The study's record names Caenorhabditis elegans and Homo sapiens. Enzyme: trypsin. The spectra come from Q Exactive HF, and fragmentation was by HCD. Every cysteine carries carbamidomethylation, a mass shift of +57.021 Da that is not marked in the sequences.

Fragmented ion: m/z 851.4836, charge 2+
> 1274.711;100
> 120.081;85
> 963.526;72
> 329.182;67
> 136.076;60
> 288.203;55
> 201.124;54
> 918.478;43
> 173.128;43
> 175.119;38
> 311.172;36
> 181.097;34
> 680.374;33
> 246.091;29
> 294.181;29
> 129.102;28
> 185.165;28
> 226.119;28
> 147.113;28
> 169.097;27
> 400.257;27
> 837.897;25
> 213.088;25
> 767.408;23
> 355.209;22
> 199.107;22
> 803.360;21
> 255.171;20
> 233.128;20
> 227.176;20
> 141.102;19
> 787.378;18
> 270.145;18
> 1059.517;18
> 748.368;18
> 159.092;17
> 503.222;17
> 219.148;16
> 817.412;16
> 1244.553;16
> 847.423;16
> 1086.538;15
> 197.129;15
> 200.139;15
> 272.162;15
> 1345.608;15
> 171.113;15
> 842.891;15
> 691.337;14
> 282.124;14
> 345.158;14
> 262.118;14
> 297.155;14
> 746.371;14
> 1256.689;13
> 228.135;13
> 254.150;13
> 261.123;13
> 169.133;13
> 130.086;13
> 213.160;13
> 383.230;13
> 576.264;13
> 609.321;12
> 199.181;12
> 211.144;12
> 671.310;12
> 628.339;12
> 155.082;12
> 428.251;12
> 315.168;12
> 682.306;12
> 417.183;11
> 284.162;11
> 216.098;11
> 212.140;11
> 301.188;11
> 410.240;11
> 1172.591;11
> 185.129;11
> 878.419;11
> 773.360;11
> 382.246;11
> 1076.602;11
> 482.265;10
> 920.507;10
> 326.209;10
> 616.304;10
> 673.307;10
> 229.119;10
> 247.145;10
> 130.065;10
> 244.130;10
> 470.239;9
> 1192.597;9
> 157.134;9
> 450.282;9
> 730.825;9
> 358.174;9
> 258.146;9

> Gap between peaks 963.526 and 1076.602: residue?
The gap is 113.076, which matches leucine or isoleucine (L/I), residue mass 113.084.

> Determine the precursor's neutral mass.
The m/z less the proton mass (1.00728), all multiplied by 2, is 1700.953 Da.

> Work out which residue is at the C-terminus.
Residue: lysine (K).

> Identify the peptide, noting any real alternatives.
SLAGVPTLPVSPLDHAK
Conf.: confident

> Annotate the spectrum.
129.102 y1-H2O | 130.086 y1-NH3 | 147.113 y1 | 173.128 a2 | 200.139 y2-H2O | 201.124 b2 | 228.135 internal AGV | 254.150 b3-H2O | 272.162 b3 | 284.162 internal PVS | 301.188 a4 | 311.172 b4-H2O | 329.182 b4 | 355.209 y3 | 400.257 a5 | 410.240 b5-H2O | 428.251 b5 | 470.239 y4 | 482.265 y9 2+ | 609.321 internal PVSPLD | 680.374 y6 | 767.408 y7 | 963.526 y9 | 1076.602 y10 | 1256.689 y12-H2O | 1274.711 y12

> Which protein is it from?
CCCH-type zinc finger protein oma-1 (oma-1, G5EC86, Caenorhabditis elegans), residues 19 to 35.

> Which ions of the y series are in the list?
y1, y3, y4, y6, y7, y9, y10 and y12.